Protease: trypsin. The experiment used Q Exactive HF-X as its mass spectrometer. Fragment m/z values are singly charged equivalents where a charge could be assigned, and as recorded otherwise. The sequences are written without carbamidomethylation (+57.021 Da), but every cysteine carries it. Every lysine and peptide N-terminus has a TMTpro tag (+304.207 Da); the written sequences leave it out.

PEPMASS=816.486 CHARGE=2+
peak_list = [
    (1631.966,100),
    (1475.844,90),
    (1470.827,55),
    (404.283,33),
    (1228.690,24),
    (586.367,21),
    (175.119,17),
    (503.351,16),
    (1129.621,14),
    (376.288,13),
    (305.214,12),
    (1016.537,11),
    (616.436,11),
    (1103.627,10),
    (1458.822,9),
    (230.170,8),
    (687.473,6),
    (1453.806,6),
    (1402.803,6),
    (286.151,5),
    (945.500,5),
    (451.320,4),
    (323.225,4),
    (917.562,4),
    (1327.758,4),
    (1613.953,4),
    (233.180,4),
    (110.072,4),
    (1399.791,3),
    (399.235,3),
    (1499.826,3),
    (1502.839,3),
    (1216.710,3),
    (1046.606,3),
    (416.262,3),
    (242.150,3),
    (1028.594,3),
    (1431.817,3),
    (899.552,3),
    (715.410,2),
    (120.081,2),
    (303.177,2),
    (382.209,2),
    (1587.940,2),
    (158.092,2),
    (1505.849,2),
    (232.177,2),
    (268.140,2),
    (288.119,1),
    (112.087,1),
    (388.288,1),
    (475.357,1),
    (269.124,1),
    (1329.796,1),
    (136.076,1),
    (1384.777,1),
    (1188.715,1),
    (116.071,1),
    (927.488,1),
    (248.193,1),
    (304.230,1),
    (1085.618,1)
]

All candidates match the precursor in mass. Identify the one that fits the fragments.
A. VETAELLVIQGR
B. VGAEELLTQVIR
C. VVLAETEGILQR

It is C, VVLAETEGILQR.

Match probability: 99%
Assigned peaks:
y1 175.119
y2 303.177
y3 416.262
y5 586.367
y6 715.410
y8 945.500
y9 1016.537
y10 1129.621
y11 1228.690
b1 404.283
b2 503.351
b3 616.436
b4 687.473
b6 917.562
b7 1046.606
b8 1103.627
b9 1216.710
b10 1329.796
y1-17 158.092
y2-17 286.151
y3-17 399.235
y8-18 927.488
b6-18 899.552
b7-18 1028.594
b8-18 1085.618
a1 376.288
a2 475.357
a9 1188.715
precursor 1631.966
int(TEG) 288.119
imm R-17 112.087
intact tag 305.214